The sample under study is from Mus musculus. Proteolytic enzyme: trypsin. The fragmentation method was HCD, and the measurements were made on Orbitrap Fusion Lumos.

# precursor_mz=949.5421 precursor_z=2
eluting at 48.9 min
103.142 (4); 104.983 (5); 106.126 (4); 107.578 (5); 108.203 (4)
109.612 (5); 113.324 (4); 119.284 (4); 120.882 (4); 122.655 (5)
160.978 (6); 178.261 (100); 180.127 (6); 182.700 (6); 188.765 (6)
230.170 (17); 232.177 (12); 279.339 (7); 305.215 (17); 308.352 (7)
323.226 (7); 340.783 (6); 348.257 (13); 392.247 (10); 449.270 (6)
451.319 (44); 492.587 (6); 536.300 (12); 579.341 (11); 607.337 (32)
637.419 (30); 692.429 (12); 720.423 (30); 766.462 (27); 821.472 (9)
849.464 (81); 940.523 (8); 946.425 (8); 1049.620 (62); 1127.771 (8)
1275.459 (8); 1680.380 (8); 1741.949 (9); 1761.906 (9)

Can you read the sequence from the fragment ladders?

The precursor at m/z 949.5421 with charge 2+ has a neutral mass of 1897.070 Da.

y series read C-terminus first; origin at water plus a proton (19.018):
y1 451.319: +432.301 = K(+304.21)
y3 637.419: +186.100 = a gap, perhaps S + V
y4 766.462: +129.043 = E
y(n) 1049.620: +283.158 = residues left unassigned
The whole peptide (MH+) lies 848.46 above the last y ion, matching residues left unassigned

b series, N-terminal end first, starting from the mass of a proton (1.007):
b1 392.247: +391.240 = S with the terminal +304.21
b2 449.270: +57.023 = G
b3 536.300: +87.030 = S
b4 607.337: +71.037 = A
b5 720.423: +113.086 = L/I
b6 849.464: +129.041 = E

These steps get as far as [TMTpro]-SGSALE<gap 283.158>E<gap 186.100>K[TMTpro], leaving the gaps open. Read L as L or I.

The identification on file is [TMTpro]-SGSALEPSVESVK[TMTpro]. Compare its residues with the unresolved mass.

283.158: PSV, 283.153 by calculation
186.100: SV, 186.100 by calculation
Calculated mass 1897.065 Da; observed 1897.070 Da.

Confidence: high
Identified fragments:
849.46	b6
1049.62	y7
451.32	y1
607.34	b4
720.42	b5
637.42	y3
766.46	y4
305.22	whole tag
536.30	b3
692.43	a5
579.34	a4
392.25	b1
821.47	a6
449.27	b2